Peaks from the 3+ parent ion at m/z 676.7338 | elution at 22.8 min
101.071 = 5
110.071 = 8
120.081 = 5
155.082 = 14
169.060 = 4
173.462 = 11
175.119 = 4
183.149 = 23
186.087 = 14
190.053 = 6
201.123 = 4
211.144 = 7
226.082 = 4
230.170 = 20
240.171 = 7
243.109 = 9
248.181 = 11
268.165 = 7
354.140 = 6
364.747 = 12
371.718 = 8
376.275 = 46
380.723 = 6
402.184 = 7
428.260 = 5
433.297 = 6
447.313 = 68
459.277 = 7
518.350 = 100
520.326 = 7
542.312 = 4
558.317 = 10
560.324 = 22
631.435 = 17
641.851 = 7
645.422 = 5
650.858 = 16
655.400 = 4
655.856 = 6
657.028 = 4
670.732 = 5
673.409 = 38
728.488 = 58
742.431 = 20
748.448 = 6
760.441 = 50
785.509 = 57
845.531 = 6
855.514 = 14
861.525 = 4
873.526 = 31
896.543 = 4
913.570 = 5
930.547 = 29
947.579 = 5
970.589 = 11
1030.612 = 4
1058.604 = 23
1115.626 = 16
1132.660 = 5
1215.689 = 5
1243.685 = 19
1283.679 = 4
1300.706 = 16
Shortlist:
#1 (+229.16)-TQTISLGQGQGPIAAK(+229.16), 0.99
Modified residues: a TMT 6/10/11-plex tag on the N-terminus and a TMT 6/10/11-plex tag on K16; Molecular formula: C83[13C]8H156N22[15N]2O27; Calculated monoisotopic mass: 2027.1781 Da; Matched intensity: 82%; Protein: Dynein axonemal heavy chain 3 (DNAH3, Q8TD57); Taxon: Homo sapiens; Observed mass: 2027.180 Da
Fragment ions: 101.071 (imm(Q)); 155.082 (internal GP); 183.149 (internal PI-CO); 186.087 (internal GQ); 201.123 (internal IS); 211.144 (internal PI); 230.170 (tag ion); 243.109 (internal GQG); 268.165 (internal GPI); 364.747 (y5^2); 376.275 (y1); 447.313 (y2); 459.277 (b2); 518.350 (y3); 542.312 (b3-H2O); 560.324 (b3); 631.435 (y4); 655.400 (b4-H2O); 670.732 (prec-H2O^3); 673.409 (b4); 728.488 (y5); 742.431 (b5-H2O); 760.441 (b5); 785.509 (y6); 845.531 (a6); 855.514 (b6-H2O); 873.526 (b6); 896.543 (y7-NH3); 913.570 (y7); 930.547 (b7); 970.589 (y8); 1030.612 (a8); 1058.604 (b8); 1115.626 (b9); 1215.689 (a10); 1243.685 (b10); 1283.679 (b11-NH3); 1300.706 (b11)

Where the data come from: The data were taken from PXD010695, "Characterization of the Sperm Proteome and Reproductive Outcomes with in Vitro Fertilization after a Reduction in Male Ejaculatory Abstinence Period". Source organism: Homo sapiens. Proteins were cut into peptides with trypsin. MS instrument: Orbitrap Fusion | fragmentation: HCD.